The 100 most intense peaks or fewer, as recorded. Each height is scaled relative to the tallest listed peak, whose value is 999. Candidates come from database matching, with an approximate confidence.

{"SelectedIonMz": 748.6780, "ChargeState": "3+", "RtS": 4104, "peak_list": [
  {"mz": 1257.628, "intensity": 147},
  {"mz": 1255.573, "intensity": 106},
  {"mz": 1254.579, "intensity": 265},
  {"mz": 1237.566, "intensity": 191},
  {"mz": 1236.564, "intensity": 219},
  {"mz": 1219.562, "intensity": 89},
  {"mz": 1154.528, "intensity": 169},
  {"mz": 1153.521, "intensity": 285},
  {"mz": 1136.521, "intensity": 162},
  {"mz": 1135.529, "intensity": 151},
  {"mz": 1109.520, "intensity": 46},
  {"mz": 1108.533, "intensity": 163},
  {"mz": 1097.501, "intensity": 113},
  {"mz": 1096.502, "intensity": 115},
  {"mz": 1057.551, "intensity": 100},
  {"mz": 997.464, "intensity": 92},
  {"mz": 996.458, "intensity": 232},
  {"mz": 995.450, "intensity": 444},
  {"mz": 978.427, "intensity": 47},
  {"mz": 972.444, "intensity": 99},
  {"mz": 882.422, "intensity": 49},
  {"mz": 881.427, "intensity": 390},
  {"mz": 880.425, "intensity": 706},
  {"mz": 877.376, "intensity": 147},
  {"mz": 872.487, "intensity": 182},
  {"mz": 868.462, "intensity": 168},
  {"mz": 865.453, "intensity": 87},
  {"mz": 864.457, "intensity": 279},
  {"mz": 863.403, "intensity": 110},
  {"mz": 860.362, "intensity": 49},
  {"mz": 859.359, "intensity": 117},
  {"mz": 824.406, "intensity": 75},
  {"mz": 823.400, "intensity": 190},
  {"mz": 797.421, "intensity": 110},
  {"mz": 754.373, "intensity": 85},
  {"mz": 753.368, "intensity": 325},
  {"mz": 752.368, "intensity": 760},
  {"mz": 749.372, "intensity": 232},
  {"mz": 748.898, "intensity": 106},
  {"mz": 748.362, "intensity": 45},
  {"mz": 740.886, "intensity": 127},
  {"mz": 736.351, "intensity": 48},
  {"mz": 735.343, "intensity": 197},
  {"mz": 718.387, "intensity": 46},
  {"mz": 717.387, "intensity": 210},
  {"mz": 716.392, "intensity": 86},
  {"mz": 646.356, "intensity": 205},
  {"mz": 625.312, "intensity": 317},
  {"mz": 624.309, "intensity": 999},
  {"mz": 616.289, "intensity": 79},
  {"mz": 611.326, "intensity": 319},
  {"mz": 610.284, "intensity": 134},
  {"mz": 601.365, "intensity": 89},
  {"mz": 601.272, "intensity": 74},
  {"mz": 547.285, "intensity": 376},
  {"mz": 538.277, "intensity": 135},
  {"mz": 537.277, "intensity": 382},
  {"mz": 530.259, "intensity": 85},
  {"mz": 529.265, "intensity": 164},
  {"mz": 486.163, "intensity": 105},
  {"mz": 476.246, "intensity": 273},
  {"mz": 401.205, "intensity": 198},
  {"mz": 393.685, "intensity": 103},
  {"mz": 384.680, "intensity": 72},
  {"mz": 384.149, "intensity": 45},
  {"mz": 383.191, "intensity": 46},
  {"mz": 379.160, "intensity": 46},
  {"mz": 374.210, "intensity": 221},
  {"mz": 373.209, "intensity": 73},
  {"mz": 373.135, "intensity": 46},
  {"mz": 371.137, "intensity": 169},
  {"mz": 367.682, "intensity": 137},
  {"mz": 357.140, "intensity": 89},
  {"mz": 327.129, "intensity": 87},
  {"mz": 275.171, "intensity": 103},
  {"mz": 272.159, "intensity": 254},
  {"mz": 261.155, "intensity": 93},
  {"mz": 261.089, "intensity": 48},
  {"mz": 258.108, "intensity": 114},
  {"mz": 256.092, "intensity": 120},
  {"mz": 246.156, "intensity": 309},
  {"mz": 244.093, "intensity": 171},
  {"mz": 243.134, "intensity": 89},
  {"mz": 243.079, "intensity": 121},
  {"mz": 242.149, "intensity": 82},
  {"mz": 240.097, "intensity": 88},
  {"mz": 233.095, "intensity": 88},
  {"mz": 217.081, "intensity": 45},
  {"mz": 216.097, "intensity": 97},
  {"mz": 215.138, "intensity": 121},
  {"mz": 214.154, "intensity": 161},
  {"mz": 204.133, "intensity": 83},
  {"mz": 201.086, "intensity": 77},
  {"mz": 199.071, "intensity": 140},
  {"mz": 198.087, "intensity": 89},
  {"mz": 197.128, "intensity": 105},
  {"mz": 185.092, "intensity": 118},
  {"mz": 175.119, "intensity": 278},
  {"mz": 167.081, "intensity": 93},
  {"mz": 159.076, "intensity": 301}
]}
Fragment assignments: 159.076 b2, 175.119 y1, 197.128 int. TL-H2O, 198.087 int. QS-H2O, 199.071 int. TD-H2O, 215.138 int. TL, 216.097 int. QS, 217.081 int. TD, 240.097 int. EQ-H2O, 243.134 int. LE, 244.093 int. DGA, 246.156 y2, 258.108 int. EQ, 272.159 b3, 367.682 y6-H2O 2+, 373.209 a4, 374.210 y3, 379.160 int. QSY, 383.191 b4-H2O, 401.205 b4, 529.265 b5, 537.277 y4, 538.277 y4 isotope, 616.289 b6, 624.309 y5, 625.312 y5 isotope, 735.343 y6-NH3, 736.351 y6-NH3 isotope, 752.368 y6, 753.368 y6 isotope, 754.373 y6 2nd isotope, 823.400 y7, 824.406 y7 isotope, 859.359 b8-H2O, 860.362 b8-H2O isotope, 863.403 y8-NH3, 877.376 b8, 880.425 y8, 881.427 y8 isotope, 882.422 y8 2nd isotope, 972.444 b9-H2O, 978.427 y9-NH3, 995.450 y9, 996.458 y9 isotope, 997.464 y9 2nd isotope, 1096.502 y10, 1097.501 y10 isotope, 1153.521 y11, 1154.528 y11 isotope, 1236.564 y12-H2O, 1237.566 y12-H2O isotope, 1254.579 y12, 1255.573 y12 isotope
Possible peptides:
* TGLEQSC[+57.0215]TLTGTDGAQSYQAR | very high
Modifications: carbamidomethylation on C7; Error: -0.1 ppm; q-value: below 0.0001
Looks chimeric with: EMQDEFAVASQNK (2+, m/z 748.84): 261.089 b2, 261.155 y2, 476.246 y4, 547.285 y5, 646.356 y6, 717.387 y7, 864.457 y8, 1108.533 y10

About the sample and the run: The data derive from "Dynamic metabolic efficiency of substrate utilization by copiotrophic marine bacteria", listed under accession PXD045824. The study covers Alteromonas macleodii and Ruegeria pomeroyi DSS-3. Conditions of this sample: strain: DSS-3; material: cells; medium: acetate. The enzyme used for digestion was trypsin. What were the spectra measured on? Orbitrap Fusion.